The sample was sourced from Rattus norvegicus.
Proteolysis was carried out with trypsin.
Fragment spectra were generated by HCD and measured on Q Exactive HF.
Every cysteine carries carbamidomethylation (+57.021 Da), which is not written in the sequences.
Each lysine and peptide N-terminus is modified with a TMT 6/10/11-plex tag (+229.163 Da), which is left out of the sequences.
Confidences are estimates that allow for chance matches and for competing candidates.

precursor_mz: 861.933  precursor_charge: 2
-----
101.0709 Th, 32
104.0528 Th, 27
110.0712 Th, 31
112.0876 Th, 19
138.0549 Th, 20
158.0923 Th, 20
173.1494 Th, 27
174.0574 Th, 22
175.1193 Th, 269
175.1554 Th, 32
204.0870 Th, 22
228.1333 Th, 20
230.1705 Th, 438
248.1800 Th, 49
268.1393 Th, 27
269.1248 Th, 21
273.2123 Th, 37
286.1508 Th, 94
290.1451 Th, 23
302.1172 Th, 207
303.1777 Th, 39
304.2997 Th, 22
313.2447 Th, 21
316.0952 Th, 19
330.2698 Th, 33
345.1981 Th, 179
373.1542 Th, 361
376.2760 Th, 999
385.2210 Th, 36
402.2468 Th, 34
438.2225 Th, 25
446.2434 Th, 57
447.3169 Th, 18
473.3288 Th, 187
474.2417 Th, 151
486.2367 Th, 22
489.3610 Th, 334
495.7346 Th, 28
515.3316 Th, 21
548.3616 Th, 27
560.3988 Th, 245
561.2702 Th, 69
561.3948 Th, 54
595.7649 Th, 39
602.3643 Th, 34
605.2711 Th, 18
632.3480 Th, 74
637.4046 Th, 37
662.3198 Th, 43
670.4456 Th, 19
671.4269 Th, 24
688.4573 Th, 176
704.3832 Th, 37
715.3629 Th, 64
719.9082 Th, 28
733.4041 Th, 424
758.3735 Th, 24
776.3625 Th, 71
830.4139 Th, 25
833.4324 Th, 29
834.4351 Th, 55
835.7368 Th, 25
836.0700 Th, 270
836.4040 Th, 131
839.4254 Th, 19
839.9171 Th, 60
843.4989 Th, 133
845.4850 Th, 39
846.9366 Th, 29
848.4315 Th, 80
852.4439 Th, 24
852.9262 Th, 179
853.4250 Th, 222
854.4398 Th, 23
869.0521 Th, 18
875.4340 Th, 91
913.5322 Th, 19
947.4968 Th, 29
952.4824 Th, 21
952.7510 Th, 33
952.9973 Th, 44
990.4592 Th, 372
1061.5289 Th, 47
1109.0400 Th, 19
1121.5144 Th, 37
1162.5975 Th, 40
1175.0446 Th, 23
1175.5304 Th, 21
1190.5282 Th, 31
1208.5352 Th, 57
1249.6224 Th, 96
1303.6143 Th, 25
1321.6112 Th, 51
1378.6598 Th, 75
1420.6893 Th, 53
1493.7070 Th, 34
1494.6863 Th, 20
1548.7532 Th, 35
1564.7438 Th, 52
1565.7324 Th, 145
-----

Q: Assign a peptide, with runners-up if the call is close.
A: DESTNVDMSLVQR
Assignment confidence: 0.99
Not ruled out: nothing close

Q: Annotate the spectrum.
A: 175.12 y1, 303.18 y2, 402.25 y3, 515.33 y4, 602.36 y5, 733.40 y6, 848.43 y7, 947.50 y8, 1162.60 y10, 1249.62 y11, 1378.66 y12, 345.20 b1, 474.24 b2, 561.27 b3, 662.32 b4, 776.36 b5, 875.43 b6, 990.46 b7, 1208.54 b9, 1321.61 b10, 1420.69 b11, 1548.75 b12, 158.09 y1-NH3, 286.15 y2-NH3, 385.22 y3-NH3, 830.41 y7-H2O, 1190.53 b9-H2O, 1303.61 b10-H2O, 446.24 a2, 852.93 p-H2O++, 853.43 p-NH3++, 101.07 immonium Q, 104.05 immonium M, 112.09 immonium R-NH3, 230.17 intact tag

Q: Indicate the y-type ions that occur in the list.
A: y1, y2, y3, y4, y5, y6, y7, y8, y10, y11 and y12.

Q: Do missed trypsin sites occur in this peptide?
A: No site was missed.